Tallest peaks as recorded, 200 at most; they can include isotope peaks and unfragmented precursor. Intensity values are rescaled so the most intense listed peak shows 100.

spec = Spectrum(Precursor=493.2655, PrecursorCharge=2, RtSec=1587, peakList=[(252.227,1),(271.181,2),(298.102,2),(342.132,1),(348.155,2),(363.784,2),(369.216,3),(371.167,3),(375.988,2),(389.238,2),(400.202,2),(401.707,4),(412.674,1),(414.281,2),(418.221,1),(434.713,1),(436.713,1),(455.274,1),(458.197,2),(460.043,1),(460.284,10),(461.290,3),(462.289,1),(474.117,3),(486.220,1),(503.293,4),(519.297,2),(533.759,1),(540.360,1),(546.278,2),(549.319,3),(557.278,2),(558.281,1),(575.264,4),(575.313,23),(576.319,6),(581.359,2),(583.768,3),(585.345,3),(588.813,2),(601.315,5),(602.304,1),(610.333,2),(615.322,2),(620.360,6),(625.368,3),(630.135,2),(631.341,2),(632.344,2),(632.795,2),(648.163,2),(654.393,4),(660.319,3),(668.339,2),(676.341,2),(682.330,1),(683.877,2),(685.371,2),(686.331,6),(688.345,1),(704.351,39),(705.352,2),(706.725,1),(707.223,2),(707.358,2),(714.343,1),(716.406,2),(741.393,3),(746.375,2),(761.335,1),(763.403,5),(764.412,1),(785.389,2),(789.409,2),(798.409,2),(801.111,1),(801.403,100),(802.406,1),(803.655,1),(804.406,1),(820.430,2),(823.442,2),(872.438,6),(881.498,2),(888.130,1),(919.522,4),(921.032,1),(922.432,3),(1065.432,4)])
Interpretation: LAPEDATIR
Match confidence: 0.98
Other contenders: none in contention
Mods: none
Explained intensity: 54%
Bond coverage: 5 of 8
Peaks accounted for:
- y7, 801.403
- y6, 704.351
- y5, 575.313
- y4, 460.284
- y8, 872.438
- y5 isotope, 576.319
- y4 isotope, 461.290
- y6 isotope, 705.352
- y4 2nd isotope, 462.289
- y7 isotope, 802.406

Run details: The enzyme used for digestion was trypsin. Source instrument: timsTOF Pro.